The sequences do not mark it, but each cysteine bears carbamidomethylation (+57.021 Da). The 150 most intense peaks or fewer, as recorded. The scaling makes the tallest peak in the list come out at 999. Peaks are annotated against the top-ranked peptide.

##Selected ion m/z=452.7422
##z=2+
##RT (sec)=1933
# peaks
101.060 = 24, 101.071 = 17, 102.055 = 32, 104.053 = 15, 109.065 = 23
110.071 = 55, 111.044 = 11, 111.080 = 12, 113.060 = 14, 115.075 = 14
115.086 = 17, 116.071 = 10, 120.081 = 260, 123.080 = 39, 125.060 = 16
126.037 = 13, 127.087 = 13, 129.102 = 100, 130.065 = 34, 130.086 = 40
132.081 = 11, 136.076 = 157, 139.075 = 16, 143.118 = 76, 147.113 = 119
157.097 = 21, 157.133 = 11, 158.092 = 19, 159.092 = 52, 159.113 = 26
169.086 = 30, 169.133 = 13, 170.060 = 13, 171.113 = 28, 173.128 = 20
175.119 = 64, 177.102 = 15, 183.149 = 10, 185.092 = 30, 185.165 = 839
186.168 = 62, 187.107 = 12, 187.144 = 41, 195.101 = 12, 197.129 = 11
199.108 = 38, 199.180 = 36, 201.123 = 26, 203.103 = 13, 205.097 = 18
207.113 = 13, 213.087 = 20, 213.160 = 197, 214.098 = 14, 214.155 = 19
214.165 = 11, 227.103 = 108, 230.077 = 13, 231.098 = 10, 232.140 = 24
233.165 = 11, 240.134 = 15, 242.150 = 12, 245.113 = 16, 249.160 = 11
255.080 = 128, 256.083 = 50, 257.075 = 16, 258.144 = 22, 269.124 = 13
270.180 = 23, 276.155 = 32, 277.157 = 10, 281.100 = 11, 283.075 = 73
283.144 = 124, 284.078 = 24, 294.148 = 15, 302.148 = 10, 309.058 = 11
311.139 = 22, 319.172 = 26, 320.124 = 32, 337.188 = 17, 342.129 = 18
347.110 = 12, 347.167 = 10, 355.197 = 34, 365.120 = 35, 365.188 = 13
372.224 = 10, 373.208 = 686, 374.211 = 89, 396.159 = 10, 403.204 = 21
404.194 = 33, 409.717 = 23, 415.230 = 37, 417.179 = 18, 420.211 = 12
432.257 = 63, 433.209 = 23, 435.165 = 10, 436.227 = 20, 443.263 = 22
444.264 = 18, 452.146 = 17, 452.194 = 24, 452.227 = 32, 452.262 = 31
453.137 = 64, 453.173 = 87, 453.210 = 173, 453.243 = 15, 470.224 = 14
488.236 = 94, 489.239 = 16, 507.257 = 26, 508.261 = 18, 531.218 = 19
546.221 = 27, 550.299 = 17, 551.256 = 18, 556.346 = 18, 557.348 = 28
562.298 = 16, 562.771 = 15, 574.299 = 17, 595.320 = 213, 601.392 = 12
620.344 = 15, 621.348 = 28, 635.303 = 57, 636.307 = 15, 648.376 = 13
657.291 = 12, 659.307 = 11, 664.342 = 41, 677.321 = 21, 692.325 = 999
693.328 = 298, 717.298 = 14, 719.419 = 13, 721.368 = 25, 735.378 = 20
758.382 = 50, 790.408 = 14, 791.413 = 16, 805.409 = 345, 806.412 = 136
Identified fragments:
147.11	y1
276.16	y2
373.21	y3
488.24	y4
635.30	y5
692.33	y6
805.41	y7
403.20	y7^2+
213.16	b2
270.18	b3
129.10	y1-H2O
130.09	y1-NH3
258.14	y2-H2O
355.20	y3-H2O
470.22	y4-H2O
185.17	a2
143.12	int(LG-CO)
171.11	int(LG)
177.10	int(GF-CO)
185.09	int(DP-CO)
199.11	int(PE-CO)
205.10	int(GF)
213.09	int(DP)
227.10	int(PE)
320.12	int(GFD)
342.13	int(DPE)
417.18	int(GFDP)
433.21	int(LGFD)
102.06	Imm-E
120.08	Imm-F
186.17	a2 iso1
214.17	b2 iso1
277.16	y2 iso1
374.21	y3 iso1
489.24	y4 iso1
636.31	y5 iso1
693.33	y6 iso1
806.41	y7 iso1
Potential peptides: {"VLGFDPEK": "very high"}
Modified residues: none
Chemical formula: C42H65N9O13
Error: -0.4 ppm
Share of listed intensity explained: 61%

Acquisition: Digestion protease: trypsin. Acquired on Orbitrap Exploris 480 with HCD.